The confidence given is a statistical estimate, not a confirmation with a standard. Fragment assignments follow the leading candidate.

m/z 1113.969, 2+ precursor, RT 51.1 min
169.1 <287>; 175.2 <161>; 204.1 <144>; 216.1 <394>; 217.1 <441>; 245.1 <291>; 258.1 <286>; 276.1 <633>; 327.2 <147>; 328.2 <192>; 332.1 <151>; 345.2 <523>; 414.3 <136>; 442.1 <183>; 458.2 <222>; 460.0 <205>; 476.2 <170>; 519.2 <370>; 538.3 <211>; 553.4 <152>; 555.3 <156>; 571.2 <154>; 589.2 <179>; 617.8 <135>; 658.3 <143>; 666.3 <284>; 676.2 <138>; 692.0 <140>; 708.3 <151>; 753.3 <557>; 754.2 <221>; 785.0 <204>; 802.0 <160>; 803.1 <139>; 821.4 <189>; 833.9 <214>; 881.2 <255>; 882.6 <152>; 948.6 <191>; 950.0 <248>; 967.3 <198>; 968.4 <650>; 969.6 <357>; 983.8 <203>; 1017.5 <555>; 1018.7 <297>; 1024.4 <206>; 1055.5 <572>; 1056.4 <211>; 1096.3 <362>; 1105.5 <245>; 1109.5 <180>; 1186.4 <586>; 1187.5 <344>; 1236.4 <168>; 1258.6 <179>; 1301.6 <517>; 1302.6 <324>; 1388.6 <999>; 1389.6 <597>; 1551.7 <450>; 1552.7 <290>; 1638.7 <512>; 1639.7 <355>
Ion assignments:
175.2 y1
217.1 a2
245.1 b2
258.1 y2-18
276.1 y2
332.1 b3
442.1 b4-18
519.2 y4
571.2 b5-18
589.2 b5
658.3 b6-18
666.3 y5
676.2 b6
753.3 y6
754.2 y6 13C
821.4 b7-18
948.6 y16^2
968.4 y8
969.6 y8 13C
1024.4 b9-17
1055.5 y9
1056.4 y9 13C
1186.4 y10
1187.5 y10 13C
1301.6 y11
1302.6 y11 13C
1388.6 y12
1389.6 y12 13C
1551.7 y13
1552.7 y13 13C
1638.7 y14
1639.7 y14 13C
Peptide call: LMSQESYSDMSSQSFNETR
Confidence: 99%
Modified residues: none | Formula: C90H139N25O37S2 | Theoretical neutral mass: 2225.9205 Da | Protein: Prickle-like protein 2 (Prickle2, Q80Y24) | Residues: 477-495 | Neutral mass: 2225.923 Da | Order not shown by the fragments: L1-M2, Q4-E5, S12-Q13, N16-E17

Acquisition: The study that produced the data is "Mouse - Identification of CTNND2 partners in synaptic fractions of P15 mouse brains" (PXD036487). The sample is from Mus musculus. Sample details: strain: Swiss; material: brain synaptic membrane fraction; time: postnatal day 15. Cleavage enzyme: trypsin. The fragmentation method was HCD, and the measurements were made on Orbitrap Fusion. Fragment masses are of low resolution, good to about 0.5 m/z.